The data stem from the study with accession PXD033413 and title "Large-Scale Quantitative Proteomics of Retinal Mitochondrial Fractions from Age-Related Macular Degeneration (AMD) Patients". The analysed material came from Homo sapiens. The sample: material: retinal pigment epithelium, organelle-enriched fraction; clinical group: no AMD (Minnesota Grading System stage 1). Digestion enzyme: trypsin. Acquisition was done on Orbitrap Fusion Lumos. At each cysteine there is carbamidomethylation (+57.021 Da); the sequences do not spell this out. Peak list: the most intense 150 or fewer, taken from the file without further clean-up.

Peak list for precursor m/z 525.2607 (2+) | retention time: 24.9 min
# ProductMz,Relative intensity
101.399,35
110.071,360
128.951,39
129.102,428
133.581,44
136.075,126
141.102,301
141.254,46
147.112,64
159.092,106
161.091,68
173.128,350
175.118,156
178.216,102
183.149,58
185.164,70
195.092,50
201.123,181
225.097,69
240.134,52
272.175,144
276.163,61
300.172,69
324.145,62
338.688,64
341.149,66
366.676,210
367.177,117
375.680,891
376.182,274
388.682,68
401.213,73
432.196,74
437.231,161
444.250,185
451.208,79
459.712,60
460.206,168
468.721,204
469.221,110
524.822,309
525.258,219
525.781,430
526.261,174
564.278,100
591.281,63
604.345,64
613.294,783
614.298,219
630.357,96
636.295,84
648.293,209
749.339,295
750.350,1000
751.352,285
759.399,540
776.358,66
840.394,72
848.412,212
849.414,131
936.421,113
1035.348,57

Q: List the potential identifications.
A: IWHSSTYR
Assignment confidence: probable, 95%

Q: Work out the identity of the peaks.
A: 175.12 is y1 +R; 613.29 is y5; 750.35 is y6 +H; 375.68 is y6 2+; 936.42 is y7 +W; 468.72 is y7 2+; 300.17 is b2 +IW; 437.23 is b3 +H; 366.68 is y6-H2O 2+; 459.71 is y7-H2O 2+; 460.21 is y7-NH3 2+; 272.18 is a2; 525.26 is prec 2+; 225.10 is internal HS; 324.15 is internal WH; 110.07 is imm. H; 136.08 is imm. Y; 159.09 is imm. W; 367.18 is y6-H2O 2+ isotope; 376.18 is y6 2+ isotope; 469.22 is y7 2+ isotope; 614.30 is y5 isotope; 751.35 is y6 isotope

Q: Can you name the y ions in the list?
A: y1, y5, y6 and y7.

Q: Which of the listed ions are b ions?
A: b2 and b3.

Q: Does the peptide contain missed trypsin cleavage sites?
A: No missed sites.

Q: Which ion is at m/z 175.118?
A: What appears at m/z 175.118 is y1, namely the last residue (R), charge 1+.